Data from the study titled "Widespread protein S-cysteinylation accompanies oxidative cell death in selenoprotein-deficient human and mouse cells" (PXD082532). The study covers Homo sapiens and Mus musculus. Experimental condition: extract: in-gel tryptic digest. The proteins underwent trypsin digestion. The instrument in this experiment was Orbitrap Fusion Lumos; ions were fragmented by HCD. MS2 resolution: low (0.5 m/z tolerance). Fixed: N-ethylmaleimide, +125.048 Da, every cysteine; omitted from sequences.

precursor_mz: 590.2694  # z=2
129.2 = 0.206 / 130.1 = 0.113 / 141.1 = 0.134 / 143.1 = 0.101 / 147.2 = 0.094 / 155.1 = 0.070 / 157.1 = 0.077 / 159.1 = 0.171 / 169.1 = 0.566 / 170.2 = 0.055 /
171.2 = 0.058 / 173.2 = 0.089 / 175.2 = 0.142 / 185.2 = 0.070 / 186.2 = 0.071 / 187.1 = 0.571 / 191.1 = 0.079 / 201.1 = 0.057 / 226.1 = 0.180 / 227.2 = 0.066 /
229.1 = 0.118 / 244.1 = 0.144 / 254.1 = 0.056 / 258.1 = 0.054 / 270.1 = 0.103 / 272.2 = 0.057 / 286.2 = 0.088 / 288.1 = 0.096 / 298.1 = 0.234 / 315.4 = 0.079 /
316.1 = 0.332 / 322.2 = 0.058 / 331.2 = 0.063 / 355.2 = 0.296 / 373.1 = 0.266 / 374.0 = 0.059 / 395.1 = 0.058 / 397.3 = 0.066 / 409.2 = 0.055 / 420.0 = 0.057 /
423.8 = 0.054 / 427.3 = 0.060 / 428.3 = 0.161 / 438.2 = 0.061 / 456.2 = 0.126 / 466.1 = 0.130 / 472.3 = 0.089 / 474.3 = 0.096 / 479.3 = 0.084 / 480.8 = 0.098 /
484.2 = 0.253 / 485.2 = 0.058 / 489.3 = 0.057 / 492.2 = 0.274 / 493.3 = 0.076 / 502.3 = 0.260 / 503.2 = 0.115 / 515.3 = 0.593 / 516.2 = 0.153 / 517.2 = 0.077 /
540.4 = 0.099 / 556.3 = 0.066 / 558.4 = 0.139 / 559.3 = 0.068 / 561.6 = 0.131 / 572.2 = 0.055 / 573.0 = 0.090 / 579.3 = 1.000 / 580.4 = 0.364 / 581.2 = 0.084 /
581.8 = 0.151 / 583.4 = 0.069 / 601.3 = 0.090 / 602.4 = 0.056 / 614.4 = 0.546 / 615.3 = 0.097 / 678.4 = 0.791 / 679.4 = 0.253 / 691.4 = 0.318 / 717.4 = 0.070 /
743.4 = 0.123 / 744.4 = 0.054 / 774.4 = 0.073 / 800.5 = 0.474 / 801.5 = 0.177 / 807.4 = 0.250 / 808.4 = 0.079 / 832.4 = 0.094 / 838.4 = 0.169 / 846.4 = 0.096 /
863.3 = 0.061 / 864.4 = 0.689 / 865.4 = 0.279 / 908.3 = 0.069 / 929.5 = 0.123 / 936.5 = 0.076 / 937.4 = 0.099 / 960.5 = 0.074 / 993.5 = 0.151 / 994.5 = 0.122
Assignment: (ac)-SGEGEVSGLM(ox)R, probability 0.70; alternatively something else, probability 0.30
Observed mass: 1178.524 Da
Peak identities:
157.1 → y1-H2O
159.1 → a2
169.1 → b2-H2O
175.2 → y1
187.1 → b2
288.1 → a3
298.1 → b3-H2O
316.1 → b3
322.2 → y2
355.2 → b4-H2O
373.1 → b4
374.0 → b4+i
474.3 → y4-H2O
484.2 → b5-H2O
485.2 → b5-H2O+i
492.2 → y4
493.3 → y4+i
502.3 → b5
503.2 → b5+i
579.3 → y5
580.4 → y5+i
601.3 → b6
678.4 → y6
679.4 → y6+i
807.4 → y7
808.4 → y7+i
846.4 → y8-H2O
864.4 → y8
865.4 → y8+i
993.5 → y9
994.5 → y9+i